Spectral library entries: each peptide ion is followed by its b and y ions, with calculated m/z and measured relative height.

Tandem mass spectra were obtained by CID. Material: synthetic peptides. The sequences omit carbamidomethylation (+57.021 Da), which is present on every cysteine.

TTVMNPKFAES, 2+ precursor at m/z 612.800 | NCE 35
203.103(4) <b2>
235.092(4) <y2>
302.171(9) <b3>
386.705(2) <b7^2>
396.698(2) <y7^2>
433.212(9) <b4>
453.198(4) <y4>
460.239(1) <b8^2>
462.218(3) <y8^2>
495.758(13) <b9^2>
511.752(15) <y9^2>
547.254(34) <b5>
560.279(100) <b10^2>
562.276(4) <y10^2>
581.293(22) <y5>
678.346(31) <y6>
772.402(5) <b7>
792.389(27) <y7>
919.471(5) <b8>
923.429(25) <y8>
990.508(21) <b9>
1022.498(14) <y9>
1119.550(8) <b10>

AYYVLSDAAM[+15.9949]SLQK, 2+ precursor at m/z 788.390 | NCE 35
235.108(6) <b2>
275.171(11) <y2>
382.702(3) <y7^2>
388.255(12) <y3>
398.171(29) <b3>
440.216(2) <y8^2>
475.287(66) <y4>
483.732(7) <y9^2>
497.239(35) <b4>
540.274(8) <y10^2>
589.808(3) <y11^2>
610.324(47) <b5>
622.323(48) <y5>
671.340(17) <y12^2>
693.360(53) <y6>
697.356(29) <b6>
752.871(14) <y13^2>
764.397(32) <y7>
812.383(7) <b7>
879.424(59) <y8>
883.420(26) <b8>
954.457(34) <b9>
966.456(100) <y9>
1079.540(51) <y10>
1101.492(44) <b10>
1178.609(14) <y11>
1188.524(10) <b11>
1301.608(12) <b12>
1341.672(1) <y12>
1429.667(24) <b13>

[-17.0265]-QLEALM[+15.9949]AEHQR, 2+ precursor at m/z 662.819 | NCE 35
225.123(9) <b2>
303.178(32) <y2>
320.662(1) <y5^2>
354.166(39) <b3>
394.179(12) <y6^2>
425.203(89) <b4>
440.236(73) <y3>
450.721(26) <y7^2>
486.240(52) <y8^2>
538.287(49) <b5>
550.761(21) <y9^2>
569.279(46) <y4>
575.763(1) <b10^2>
640.316(100) <y5>
685.323(32) <b6>
756.360(8) <b7>
787.352(83) <y6>
885.402(3) <b8>
900.436(29) <y7>
971.473(8) <y8>
1022.461(31) <b9>
1150.520(17) <b10>

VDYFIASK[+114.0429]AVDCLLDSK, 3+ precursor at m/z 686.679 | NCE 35
215.103(9) <b2>
234.145(8) <y2>
349.172(8) <y3>
368.189(2) <y6^2>
378.166(8) <b3>
425.702(7) <y7^2>
462.256(6) <y4>
475.237(4) <y8^2>
510.755(2) <y9^2>
525.234(8) <b4>
555.285(7) <b9^2>
575.340(6) <y5>
604.819(5) <b10^2>
631.824(8) <y10^2>
638.318(19) <b5>
662.333(10) <b11^2>
675.340(29) <y11^2>
709.356(9) <b6>
710.859(47) <y12^2>
735.371(11) <y6>
742.348(4) <b12^2>
767.401(54) <y13^2>
796.388(4) <b7>
798.890(7) <b13^2>
840.935(46) <y14^2>
850.398(31) <y7>
855.432(6) <b14^2>
922.467(100) <y15^2>
949.466(12) <y8>
956.461(4) <b16^2>
979.980(23) <y16^2>
1020.503(6) <y9>
1038.526(3) <b8>
1109.563(5) <b9>
1208.631(3) <b10>

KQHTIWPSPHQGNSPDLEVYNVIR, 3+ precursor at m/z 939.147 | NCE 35
288.203(2) <y2>
387.271(2) <y3>
394.220(3) <b3>
446.245(2) <b7^2>
495.267(2) <b4>
501.314(4) <y4>
538.288(2) <b9^2>
606.817(6) <b10^2>
608.352(21) <b5>
609.330(8) <y10^2>
652.846(2) <y11^2>
664.378(9) <y5>
670.847(6) <b11^2>
699.357(5) <b12^2>
709.867(2) <y12^2>
738.378(2) <y13^2>
756.379(5) <b13^2>
763.446(15) <y6>
794.431(34) <b6>
799.895(10) <b14^2>
802.407(9) <y14^2>
848.421(18) <b15^2>
870.937(14) <y15^2>
891.484(15) <b7>
892.489(16) <y7>
905.935(12) <b16^2>
919.463(37) <y16^2>
962.979(9) <y17^2>
978.516(10) <b8>
1005.573(27) <y8>
1011.506(82) <y18^2>
1026.998(10) <b18^2>
1075.568(11) <b9>
1076.532(11) <b19^2>
1104.545(100) <y19^2>
1120.600(3) <y9>
1161.087(16) <y20^2>
1211.611(22) <y21^2>
1212.627(21) <b10>
1215.085(6) <b21^2>
1217.652(43) <y10>
1264.620(8) <b22^2>
1280.141(36) <y22^2>
1304.684(12) <y11>
1321.161(5) <b23^2>
1340.686(1) <b11>
1344.170(1) <y23^2>
1418.727(6) <y12>
1475.749(15) <y13>
1603.807(6) <y14>

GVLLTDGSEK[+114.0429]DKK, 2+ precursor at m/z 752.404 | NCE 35
270.181(23) <b3>
275.208(18) <y2>
383.265(8) <b4>
390.235(5) <y3>
424.727(3) <y6^2>
453.238(8) <y7^2>
484.313(8) <b5>
510.751(5) <y8^2>
561.275(19) <y9^2>
599.340(15) <b6>
615.304(2) <b11^2>
617.817(57) <y10^2>
632.373(17) <y4>
656.361(6) <b7>
674.359(51) <y11^2>
679.352(5) <b12^2>
723.894(14) <y12^2>
743.393(100) <b8>
761.415(5) <y5>
848.447(13) <y6>
872.436(3) <b9>
905.469(99) <y7>
1020.496(50) <y8>
1114.574(6) <b10>
1121.543(82) <y9>
1229.601(33) <b11>
1234.627(19) <y10>
1347.711(3) <y11>
1357.696(8) <b12>

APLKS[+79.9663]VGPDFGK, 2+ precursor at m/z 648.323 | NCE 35
204.134(6) <y2>
282.181(10) <b3>
310.656(1) <y6^2>
351.203(78) <y3>
360.190(2) <y7^2>
410.276(43) <b4>
443.689(10) <y8^2>
466.230(1) <y4>
473.226(2) <b9^2>
507.736(6) <y9^2>
546.760(6) <b10^2>
563.282(55) <y5>
564.278(25) <y10^2>
575.271(8) <b11^2>
577.275(11) <b5>
612.805(25) <y11^2>
620.304(100) <y6>
676.343(1) <b6>
719.372(24) <y7>
733.364(14) <b7>
830.417(1) <b8>
886.371(18) <y8>
945.444(45) <b9>
1014.466(11) <y9>
1092.513(14) <b10>
1127.550(2) <y10>
1149.534(5) <b11>